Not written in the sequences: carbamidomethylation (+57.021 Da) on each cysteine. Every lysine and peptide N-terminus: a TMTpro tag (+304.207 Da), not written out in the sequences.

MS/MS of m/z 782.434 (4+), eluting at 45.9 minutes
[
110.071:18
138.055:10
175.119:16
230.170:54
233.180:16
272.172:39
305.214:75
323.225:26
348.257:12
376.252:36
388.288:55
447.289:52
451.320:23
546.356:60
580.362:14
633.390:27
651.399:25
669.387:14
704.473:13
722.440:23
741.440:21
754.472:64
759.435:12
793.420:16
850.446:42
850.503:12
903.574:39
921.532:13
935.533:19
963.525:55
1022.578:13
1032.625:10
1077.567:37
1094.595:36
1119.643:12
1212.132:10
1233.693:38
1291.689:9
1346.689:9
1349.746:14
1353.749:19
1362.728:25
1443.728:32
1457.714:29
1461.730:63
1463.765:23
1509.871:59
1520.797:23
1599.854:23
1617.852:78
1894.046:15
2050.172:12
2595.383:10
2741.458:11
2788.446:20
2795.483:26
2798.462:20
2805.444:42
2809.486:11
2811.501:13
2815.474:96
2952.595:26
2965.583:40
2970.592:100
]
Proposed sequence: AAVSCGLNKPGTENSEAQKPR - firm, 99%
Elemental formula: C114[13C]21H227N33[15N]6O42S
Cleavages seen: 18 of 20
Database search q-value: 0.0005
Source protein: Phosphoinositide phospholipase C (Plcl2, F1M324)
Location: 1092-1112
Stretches of unproven order: S15-E16, A17-Q18
Fragment annotation: 175.119 = y1 | 272.172 = y2 | 305.214 = cleaved tag | 348.257 = a1 | 376.252 = b1 | 447.289 = b2 | 546.356 = b3 | 633.390 = b4 | 704.473 = y3 | 793.420 = b5 | 850.446 = b6 | 903.574 = y5 | 935.533 = a7 | 963.525 = b7 | 1077.567 = b8 | 1119.643 = y7 | 1212.132 = b18++ | 1233.693 = y8 | 1362.728 = y9 | 1463.765 = y10 | 1509.871 = b9 | 1520.797 = y11 | 1599.854 = y12-H2O | 1617.852 = y12 | 1894.046 = b13 | 2050.172 = y13 | 2952.595 = b20

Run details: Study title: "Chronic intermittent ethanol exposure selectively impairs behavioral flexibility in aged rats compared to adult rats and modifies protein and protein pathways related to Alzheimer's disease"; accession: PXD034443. The material is from Rattus norvegicus. The sample: material: hippocampus; time: young adult (8 weeks old at start); tmt mix: ethanol gavage and water gavage rats; fraction: 9. Digestion was done with trypsin. The experiment used Q Exactive HF as its mass spectrometer.